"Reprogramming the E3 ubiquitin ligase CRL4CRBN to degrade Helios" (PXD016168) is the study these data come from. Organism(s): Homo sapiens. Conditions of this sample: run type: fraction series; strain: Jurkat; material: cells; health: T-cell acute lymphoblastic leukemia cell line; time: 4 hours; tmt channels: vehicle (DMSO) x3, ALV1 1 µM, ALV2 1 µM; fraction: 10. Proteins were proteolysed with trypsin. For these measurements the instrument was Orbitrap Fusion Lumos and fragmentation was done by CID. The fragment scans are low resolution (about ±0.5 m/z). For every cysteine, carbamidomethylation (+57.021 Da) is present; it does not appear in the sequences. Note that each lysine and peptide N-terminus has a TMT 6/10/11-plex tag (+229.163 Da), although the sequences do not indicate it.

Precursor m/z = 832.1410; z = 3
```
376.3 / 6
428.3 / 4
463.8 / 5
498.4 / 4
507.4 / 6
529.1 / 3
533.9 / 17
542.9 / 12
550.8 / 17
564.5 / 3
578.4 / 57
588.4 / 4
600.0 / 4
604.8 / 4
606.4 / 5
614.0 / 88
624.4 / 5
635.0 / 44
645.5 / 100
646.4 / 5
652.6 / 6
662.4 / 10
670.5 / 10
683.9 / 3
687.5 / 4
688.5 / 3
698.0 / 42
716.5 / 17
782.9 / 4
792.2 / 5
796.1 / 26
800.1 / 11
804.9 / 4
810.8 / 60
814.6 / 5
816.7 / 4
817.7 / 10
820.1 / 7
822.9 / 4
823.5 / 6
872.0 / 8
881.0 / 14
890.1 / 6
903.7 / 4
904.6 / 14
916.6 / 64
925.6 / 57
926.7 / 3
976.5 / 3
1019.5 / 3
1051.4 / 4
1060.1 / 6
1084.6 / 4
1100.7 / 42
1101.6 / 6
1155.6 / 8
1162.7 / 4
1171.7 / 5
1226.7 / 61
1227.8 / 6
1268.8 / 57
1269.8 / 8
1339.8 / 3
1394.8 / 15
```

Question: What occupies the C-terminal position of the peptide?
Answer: K, lysine.

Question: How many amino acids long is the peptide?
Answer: 21 amino acid residues.

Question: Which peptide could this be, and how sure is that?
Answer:
1. IFLHDASAAAPAPVSTAPATK: 0.99

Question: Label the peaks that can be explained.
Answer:
* 376.3 = y1
* 645.5 = y4
* 716.5 = y5
* 817.7 = y6
* 904.6 = y7
* 1100.7 = y9
* 550.8 = y9²⁺
* 1171.7 = y10
* 1268.8 = y11
* 635.0 = y11²⁺
* 1339.8 = y12
* 670.5 = y12²⁺
* 428.3 = b5²⁺
* 507.4 = b7²⁺
* 1084.6 = b8
* 542.9 = b8²⁺
* 1155.6 = b9
* 578.4 = b9²⁺
* 1226.7 = b10
* 614.0 = b10²⁺
* 662.4 = b11²⁺
* 1394.8 = b12
* 698.0 = b12²⁺
* 796.1 = b14²⁺
* 890.1 = b16²⁺
* 925.6 = b17²⁺
* 1060.1 = b20²⁺
* 533.9 = b8-H2O²⁺
* 881.0 = b16-H2O²⁺
* 916.6 = b17-H2O²⁺
* 646.4 = y4 M+1
* 1101.6 = y9 M+1
* 1227.8 = b10 M+1
* 1269.8 = y11 M+1